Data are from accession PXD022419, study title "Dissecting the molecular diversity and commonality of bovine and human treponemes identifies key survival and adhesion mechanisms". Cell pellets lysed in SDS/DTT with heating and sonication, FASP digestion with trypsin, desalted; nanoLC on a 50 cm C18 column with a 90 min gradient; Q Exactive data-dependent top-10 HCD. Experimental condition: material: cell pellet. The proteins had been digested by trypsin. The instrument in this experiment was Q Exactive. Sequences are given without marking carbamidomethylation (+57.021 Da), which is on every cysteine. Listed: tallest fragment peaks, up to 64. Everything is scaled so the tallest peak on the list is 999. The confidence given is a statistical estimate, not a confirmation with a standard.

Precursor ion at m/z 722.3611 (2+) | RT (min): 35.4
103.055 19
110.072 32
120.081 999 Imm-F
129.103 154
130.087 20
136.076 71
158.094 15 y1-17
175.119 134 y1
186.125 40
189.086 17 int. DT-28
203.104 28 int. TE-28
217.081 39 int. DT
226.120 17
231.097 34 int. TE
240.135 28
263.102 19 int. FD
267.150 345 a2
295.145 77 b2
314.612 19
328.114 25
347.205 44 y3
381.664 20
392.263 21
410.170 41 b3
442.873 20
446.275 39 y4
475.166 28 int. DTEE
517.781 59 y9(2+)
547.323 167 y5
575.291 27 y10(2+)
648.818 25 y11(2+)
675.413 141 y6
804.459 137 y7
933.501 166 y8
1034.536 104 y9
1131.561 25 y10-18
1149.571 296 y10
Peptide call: FFDTEEKTVTAR
Confidence in the match: very strong
Close rivals: none found
Calculated monoisotopic mass: 1442.7042 Da | Precursor error: +2.4 ppm | Intensity explained: 86% | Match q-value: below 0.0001 | Order taken from the database: T10-A11